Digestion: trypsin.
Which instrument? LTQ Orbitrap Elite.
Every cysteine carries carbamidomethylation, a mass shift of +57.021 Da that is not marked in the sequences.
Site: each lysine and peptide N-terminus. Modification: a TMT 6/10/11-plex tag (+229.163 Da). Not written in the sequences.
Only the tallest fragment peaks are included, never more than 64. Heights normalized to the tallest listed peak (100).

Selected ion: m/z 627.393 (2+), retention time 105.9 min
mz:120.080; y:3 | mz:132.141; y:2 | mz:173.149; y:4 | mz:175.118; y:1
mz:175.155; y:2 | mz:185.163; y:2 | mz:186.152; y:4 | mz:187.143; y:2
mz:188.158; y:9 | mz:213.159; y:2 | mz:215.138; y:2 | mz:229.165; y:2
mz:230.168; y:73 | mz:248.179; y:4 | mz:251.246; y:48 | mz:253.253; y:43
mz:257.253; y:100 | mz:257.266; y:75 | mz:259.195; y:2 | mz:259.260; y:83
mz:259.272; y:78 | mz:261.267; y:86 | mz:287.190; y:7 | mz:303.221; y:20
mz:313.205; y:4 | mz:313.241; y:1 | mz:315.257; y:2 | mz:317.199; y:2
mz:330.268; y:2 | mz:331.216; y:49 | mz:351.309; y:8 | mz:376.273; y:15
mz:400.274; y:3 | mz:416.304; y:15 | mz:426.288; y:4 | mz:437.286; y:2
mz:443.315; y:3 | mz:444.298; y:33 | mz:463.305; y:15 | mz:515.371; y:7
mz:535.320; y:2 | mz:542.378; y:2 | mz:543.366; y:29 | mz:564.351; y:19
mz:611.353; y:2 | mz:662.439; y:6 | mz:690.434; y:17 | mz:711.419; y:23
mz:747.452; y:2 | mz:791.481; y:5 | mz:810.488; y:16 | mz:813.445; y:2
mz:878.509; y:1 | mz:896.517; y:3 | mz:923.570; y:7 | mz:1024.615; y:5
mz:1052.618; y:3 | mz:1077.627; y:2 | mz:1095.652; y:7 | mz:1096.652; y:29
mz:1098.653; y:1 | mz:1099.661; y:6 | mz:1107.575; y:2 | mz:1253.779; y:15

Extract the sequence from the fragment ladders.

Taking the precursor at m/z 627.393 with its charge of 2+, we get a neutral mass of 1252.771 Da.

From the C-terminus, the y series, with water plus one proton (19.018) as its origin:
y1 376.273: +357.255 = K(+229.16)
y2 463.305: +87.032 = S
y3 564.351: +101.046 = T
y4 711.419: +147.068 = F
y5 810.488: +99.069 = V
y6 923.570: +113.082 = L/I
Going from the last y ion to the whole peptide (MH+): 330.21 = T with the terminal +229.16

b series, N-terminal end first, starting from the mass of a proton (1.007):
b1 331.216: +330.209 = T with the terminal +229.16
b2 444.298: +113.082 = L/I
b3 543.366: +99.068 = V
b4 690.434: +147.068 = F
b5 791.481: +101.047 = T
b6 878.509: +87.028 = S
From the last b ion to the whole peptide (MH+ - H2O): 357.26 = K(+229.16)

Peptide match TIVFTSK; calc. mass 1252.780 Da. The steps do not tell L from I, so the letters chosen there are not shown by the ladders.

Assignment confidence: 0.99
Labelled peaks: imm. F (120.080), cleaved tag (230.168), a1 (303.221), b1 (331.216), y1 (376.273), a2 (416.304), b2-H2O (426.288), b2 (444.298), y2 (463.305), a3 (515.371), b3 (543.366), y3 (564.351), a4 (662.439), b4 (690.434), y4 (711.419), b5 (791.481), y5 (810.488), b6 (878.509), y6 (923.570), precursor (1253.779)